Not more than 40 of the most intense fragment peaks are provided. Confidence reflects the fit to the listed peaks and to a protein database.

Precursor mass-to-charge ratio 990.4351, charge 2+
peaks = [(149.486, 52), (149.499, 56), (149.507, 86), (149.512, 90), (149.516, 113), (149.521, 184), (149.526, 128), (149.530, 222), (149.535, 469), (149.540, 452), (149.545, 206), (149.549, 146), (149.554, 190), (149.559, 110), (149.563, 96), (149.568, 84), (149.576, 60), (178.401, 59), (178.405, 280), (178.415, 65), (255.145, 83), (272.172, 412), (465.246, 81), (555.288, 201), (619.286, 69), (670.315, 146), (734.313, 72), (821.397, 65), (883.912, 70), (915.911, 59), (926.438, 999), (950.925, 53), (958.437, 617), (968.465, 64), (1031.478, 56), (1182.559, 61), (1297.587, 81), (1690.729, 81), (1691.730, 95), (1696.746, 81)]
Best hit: (tmtpro)-C(cam)C(cam)M(ox)LFVDDM(ox)AEPR (0.90)
Modifications: a TMTpro tag on the N-terminus, carbamidomethylation on C1, carbamidomethylation on C2, oxidation on M3 and oxidation on M9 | Calculated monoisotopic mass: 1978.8582 Da | Explained intensity: 30% | Protein: Cell cycle and apoptosis regulator protein 2 (CCAR2, Q8N163) | Residues: 324-336 | Organism: Homo sapiens | Neutral mass: 1978.856 Da | Order not shown by the fragments: C2-D7, M9-E11, P12-R13
Ions assigned:
255.145 y2-NH3+
272.172 y2+
465.246 b1+
555.288 y5-CH4SO+
619.286 y5+
670.315 y6-CH4SO+
734.313 y6+
821.397 b4-CH4SO+
958.437 parent-CH4SO++
968.465 b5-CH4SO+
1031.478 y9-CH4SO+
1182.559 b7-CH4SO+
1297.587 b8-CH4SO+

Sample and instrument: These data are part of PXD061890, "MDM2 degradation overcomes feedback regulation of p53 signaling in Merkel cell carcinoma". Sample origin: Homo sapiens. Proteolysis was carried out with trypsin. Data were collected with HCD fragmentation on Orbitrap Fusion Lumos.